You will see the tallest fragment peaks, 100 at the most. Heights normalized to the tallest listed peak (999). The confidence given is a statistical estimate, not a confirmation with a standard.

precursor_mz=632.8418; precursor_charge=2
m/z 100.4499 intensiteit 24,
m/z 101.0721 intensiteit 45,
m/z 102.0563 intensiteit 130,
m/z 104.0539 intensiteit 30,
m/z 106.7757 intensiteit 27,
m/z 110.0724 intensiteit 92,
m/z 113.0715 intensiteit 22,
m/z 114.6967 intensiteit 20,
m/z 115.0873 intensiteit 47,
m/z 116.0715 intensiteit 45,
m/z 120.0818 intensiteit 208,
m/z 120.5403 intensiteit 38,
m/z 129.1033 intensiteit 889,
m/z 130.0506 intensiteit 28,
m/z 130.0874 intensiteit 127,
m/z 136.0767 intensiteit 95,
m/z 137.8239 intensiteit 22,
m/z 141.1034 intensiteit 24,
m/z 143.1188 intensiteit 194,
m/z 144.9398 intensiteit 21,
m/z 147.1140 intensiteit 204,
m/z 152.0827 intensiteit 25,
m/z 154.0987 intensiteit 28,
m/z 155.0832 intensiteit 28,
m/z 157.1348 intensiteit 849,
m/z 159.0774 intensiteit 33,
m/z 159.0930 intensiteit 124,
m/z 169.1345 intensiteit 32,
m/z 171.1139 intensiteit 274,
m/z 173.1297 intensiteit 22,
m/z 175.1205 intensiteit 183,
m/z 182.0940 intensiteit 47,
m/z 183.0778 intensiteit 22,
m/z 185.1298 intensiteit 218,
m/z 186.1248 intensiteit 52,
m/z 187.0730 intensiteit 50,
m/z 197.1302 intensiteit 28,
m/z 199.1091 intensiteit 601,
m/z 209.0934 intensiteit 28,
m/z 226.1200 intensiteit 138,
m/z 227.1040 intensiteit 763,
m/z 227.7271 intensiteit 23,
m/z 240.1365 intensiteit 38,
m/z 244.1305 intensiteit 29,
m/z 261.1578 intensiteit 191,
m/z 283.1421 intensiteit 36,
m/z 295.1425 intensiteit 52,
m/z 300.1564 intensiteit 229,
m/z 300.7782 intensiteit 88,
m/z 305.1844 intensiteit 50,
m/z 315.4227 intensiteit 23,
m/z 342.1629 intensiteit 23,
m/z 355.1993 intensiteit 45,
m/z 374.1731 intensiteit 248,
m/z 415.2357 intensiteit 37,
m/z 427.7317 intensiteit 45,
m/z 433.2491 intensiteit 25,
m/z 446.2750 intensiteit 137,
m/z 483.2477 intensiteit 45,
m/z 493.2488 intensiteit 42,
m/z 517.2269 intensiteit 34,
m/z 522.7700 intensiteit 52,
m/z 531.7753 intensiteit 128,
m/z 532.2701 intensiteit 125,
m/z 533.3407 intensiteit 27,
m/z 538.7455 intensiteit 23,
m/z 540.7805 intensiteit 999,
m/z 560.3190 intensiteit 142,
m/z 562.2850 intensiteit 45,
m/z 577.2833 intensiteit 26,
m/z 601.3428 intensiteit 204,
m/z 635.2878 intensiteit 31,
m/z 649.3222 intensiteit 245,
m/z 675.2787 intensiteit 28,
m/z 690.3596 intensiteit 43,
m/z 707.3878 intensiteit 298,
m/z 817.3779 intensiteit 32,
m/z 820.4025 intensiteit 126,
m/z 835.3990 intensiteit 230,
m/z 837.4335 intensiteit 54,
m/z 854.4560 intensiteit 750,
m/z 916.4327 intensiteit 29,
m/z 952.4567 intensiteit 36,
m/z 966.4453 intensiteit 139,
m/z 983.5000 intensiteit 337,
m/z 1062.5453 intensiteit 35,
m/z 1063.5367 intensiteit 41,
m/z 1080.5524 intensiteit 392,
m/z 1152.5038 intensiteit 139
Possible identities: {"ALPEFFNGKNK": 0.99}
Elemental formula: C59H89N15O16
Theoretical neutral mass: 1263.6612 Da
Cleavages seen: 8 of 10
Measured neutral mass: 1263.669 Da
Peak labels:
| m/z | ion |
|---|---|
| 102.06 | E immonium |
| 120.08 | F immonium |
| 129.10 | y1-H2O+ |
| 130.09 | y1-NH3+ |
| 147.11 | y1+ |
| 157.13 | a2+ |
| 185.13 | b2+ |
| 186.12 | internal GK |
| 199.11 | internal PE-CO |
| 209.09 | internal PE-H2O |
| 227.10 | internal PE |
| 244.13 | y2-NH3+ |
| 261.16 | y2+ |
| 374.17 | internal PEF |
| 427.73 | y7++ |
| 446.28 | y4+ |
| 483.25 | y8-H2O++ |
| 531.78 | y9-H2O++ |
| 532.27 | y9-NH3++ |
| 540.78 | y9++ |
| 560.32 | y5+ |
| 635.29 | internal PEFFN |
| 690.36 | y6-NH3+ |
| 707.39 | y6+ |
| 837.43 | y7-NH3+ |
| 854.46 | y7+ |
| 983.50 | y8+ |
| 1062.55 | y9-H2O+ |
| 1063.54 | y9-NH3+ |
| 1080.55 | y9+ |

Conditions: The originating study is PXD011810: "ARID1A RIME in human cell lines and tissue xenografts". Sample species: Homo sapiens. The sample: treatment: BRG1 immunoprecipitation; extract: chromatin-bound proteins (RIME); method: Q Exactive HF, data-dependent MS2, label-free. Digestion protease: trypsin. The fragmentation method was HCD.